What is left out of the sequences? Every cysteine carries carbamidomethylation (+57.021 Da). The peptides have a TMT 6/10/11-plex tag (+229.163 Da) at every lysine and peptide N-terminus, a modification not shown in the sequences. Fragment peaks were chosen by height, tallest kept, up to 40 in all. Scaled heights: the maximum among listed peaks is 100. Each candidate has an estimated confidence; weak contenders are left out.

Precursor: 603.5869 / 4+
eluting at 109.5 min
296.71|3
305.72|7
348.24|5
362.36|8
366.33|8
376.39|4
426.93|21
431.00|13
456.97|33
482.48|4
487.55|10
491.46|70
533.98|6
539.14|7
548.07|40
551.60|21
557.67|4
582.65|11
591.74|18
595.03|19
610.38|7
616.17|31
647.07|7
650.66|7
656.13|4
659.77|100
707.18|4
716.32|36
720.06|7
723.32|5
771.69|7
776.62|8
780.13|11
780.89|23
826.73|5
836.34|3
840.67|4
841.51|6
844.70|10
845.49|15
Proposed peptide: HATALEELSEQLEQAKR
How sure: 99%
Precursor mass error: -1.5 ppm
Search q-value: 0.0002
Protein match: Myosin-10 (MYH10, P35580)
Protein positions: 1201-1217
Species: Homo sapiens
Fragment ions: 659.77 [y9++], 491.46 [b7++], 548.07 [b8++], 716.32 [y10++], 616.17 [y8++], 780.89 [y11++], 426.93 [b6++], 551.60 [y7++], 591.74 [b9++], 431.00 [y5++], 487.55 [y6++], 366.33 [y4++], 776.62 [b12++], 362.36 [b5++], 610.38 [b4+], 305.72 [b4++], 720.06 [b11++], 723.32 [b5+], 656.13 [b10++]

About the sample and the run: The sample was taken from Homo sapiens. Sample details: run type: fraction series; material: hiPSC-derived pancreatic endocrine cells and adult pancreatic islets (mixed in TMT pool); extract: basic pH reversed-phase peptide fraction. enzyme=trypsin. The fragmentation method was CID, and the measurements were made on Orbitrap Fusion. Fragments were measured at unit resolution, so match them within 0.5 m/z.